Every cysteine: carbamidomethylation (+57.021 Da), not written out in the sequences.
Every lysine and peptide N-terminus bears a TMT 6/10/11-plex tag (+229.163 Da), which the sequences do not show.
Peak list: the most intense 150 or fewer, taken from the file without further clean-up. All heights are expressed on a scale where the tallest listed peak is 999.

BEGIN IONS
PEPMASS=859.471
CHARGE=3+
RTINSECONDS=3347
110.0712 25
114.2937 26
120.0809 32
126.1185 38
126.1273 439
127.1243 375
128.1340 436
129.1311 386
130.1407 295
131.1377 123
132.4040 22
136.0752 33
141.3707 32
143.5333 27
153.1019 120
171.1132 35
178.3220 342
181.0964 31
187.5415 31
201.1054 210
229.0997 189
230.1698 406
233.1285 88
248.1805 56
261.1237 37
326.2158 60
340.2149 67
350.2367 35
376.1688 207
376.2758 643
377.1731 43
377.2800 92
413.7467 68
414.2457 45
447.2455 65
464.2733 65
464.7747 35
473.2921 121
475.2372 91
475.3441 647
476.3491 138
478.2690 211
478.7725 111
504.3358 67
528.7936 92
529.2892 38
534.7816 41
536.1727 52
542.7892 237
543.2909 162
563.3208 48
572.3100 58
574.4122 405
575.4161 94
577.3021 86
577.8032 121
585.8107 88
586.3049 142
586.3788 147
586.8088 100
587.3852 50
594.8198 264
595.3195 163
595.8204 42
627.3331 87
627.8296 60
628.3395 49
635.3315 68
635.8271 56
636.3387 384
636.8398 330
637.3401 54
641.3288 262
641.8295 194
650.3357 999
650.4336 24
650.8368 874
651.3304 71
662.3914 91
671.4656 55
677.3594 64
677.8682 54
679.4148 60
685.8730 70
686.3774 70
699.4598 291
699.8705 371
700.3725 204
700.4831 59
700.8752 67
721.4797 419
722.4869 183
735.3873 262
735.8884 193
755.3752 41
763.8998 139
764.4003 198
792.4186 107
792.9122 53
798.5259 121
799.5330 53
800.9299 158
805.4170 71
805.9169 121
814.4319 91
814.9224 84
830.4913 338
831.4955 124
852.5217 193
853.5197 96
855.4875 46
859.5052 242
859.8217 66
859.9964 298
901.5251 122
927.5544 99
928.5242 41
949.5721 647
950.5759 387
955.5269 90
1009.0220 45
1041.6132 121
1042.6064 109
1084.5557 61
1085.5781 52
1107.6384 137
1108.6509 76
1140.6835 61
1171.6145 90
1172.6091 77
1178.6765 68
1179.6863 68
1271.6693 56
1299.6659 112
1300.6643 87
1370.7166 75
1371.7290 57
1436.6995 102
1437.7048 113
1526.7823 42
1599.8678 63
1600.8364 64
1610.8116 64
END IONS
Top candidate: RGHVFEESQVAGTPMFVVK (99%)
Modified residues: only the fixed ones
Chemical formula: C111[13C]8H188N28[15N]2O31S
Theoretical neutral mass: 2575.3987 Da
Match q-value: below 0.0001
Protein's organism: Homo sapiens
Neutral mass: 2575.391 Da
Order not fixed by the main ion series: R1-V4
Fragment assignments:
* 650.34 = b9 2+
* 650.84 = b9 2+ iso1
* 475.34 = y2
* 949.57 = y6
* 376.28 = y1
* 126.13 = reporter ion
* 128.13 = reporter ion
* 721.48 = y4
* 230.17 = intact tag
* 574.41 = y3
* 950.58 = y6 iso1
* 129.13 = reporter ion
* 127.12 = reporter ion
* 699.87 = b10 2+
* 130.14 = reporter ion
* 641.33 = b9-H2O 2+
* 735.39 = b11 2+
* 542.79 = b7 2+
* 478.27 = b6 2+
* 201.11 = internal-PM-CO
* 376.17 = internal-PMF
* 700.37 = b10 2+ iso1
* 764.40 = b12 2+ iso1
* 641.83 = b9-H2O 2+ iso1
* 852.52 = y5
* 735.89 = b11 2+ iso1
* 229.10 = internal-PM
* 722.49 = y4 iso1
* 543.29 = b7 2+ iso1
* 586.30 = b8 2+
* 763.90 = b12 2+
* 476.35 = y2 iso1
* 1107.64 = y8
* 131.14 = reporter ion
* 577.80 = b8-H2O 2+ iso1
* 805.92 = b13-NH3 2+
* 1299.67 = b9
* 478.77 = b6 2+ iso1
* 586.81 = b8 2+ iso1
* 853.52 = y5 iso1
* 575.42 = y3 iso1
* 377.28 = y1 iso1
* 814.43 = b13 2+
* 662.39 = b4-NH3
* 475.24 = internal-PMFV
* 1171.61 = b8
* 955.53 = b6
* 1300.66 = b9 iso1
* 577.30 = b8-H2O 2+
* 1172.61 = b8 iso1
* 1108.65 = y8 iso1
* 805.42 = b13-H2O 2+
* 413.75 = b5 2+
* 1179.69 = y9 iso1
* 1178.68 = y9
* 340.21 = b4 2+
* 700.88 = b10 2+ iso2
* 1610.81 = b13-NH3
* 679.41 = b4
* 1271.67 = a9
* 563.32 = b3-NH3
* 414.25 = b5 2+ iso1
* 377.17 = internal-PMF iso1
* 1526.78 = b12
* 126.12 = reporter ion
* 171.11 = internal-VA
* 120.08 = F immonium
* 110.07 = H immonium

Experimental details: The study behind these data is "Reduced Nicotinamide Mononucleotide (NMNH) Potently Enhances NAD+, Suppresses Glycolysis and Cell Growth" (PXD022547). Source organism: Homo sapiens. Sample conditions: material: cultured cells. Enzyme used for proteolysis: trypsin. The measurements used Orbitrap Fusion Lumos as the mass spectrometer and HCD for fragmentation.